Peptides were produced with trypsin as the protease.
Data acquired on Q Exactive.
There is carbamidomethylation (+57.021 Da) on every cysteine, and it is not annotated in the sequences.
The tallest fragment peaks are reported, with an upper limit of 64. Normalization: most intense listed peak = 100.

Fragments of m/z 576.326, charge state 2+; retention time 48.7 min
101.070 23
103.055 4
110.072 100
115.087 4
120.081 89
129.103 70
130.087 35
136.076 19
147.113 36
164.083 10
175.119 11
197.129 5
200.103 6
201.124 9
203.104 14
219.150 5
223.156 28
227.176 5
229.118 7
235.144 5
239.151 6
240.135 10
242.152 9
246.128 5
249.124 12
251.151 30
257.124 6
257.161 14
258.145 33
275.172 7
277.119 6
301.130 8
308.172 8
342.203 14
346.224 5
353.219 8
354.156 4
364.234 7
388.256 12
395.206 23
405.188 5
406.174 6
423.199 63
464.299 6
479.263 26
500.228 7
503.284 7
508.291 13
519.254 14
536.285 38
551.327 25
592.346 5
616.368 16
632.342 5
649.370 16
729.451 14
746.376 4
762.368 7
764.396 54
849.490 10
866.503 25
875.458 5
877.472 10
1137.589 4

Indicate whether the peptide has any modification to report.
Yes, it has acetylation on the N-terminus.

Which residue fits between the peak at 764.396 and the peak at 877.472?
The observed gap, 113.076, agrees with the residue mass of leucine or isoleucine (L/I), 113.084.

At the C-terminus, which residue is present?
K, lysine.

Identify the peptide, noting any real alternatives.
(+42.01)-IFLSNFIQK
Match confidence: 95%

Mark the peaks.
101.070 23 Q immonium
103.055 4 ?
110.072 100 ?
115.087 4 ?
120.081 89 F immonium
129.103 70 y1-H2O
130.087 35 y1-NH3
136.076 19 ?
147.113 36 y1
164.083 10 ?
175.119 11 ?
197.129 5 ?
200.103 6 ?
201.124 9 ?
203.104 14 ?
219.150 5 ?
223.156 28 ?
227.176 5 ?
229.118 7 ?
235.144 5 ?
239.151 6 ?
240.135 10 ?
242.152 9 ?
246.128 5 ?
249.124 12 ?
251.151 30 ?
257.124 6 ?
257.161 14 y2-H2O
258.145 33 y2-NH3
275.172 7 y2
277.119 6 ?
301.130 8 ?
308.172 8 ?
342.203 14 ?
346.224 5 ?
353.219 8 ?
354.156 4 ?
364.234 7 ?
388.256 12 y3
395.206 23 ?
405.188 5 ?
406.174 6 ?
423.199 63 ?
464.299 6 ?
479.263 26 ?
500.228 7 ?
503.284 7 b4
508.291 13 ?
519.254 14 ?
536.285 38 ?
551.327 25 ?
592.346 5 ?
616.368 16 ?
632.342 5 y5-NH3
649.370 16 y5
729.451 14 ?
746.376 4 b6-H2O
762.368 7 ?
764.396 54 b6
849.490 10 y7
866.503 25 ?
875.458 5 ?
877.472 10 b7
1137.589 4 ?

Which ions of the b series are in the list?
b4, b6 and b7.

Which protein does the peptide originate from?
Uncharacterized protein (TPE_2287, S6A4T6, Treponema pedis), residues 2 to 10.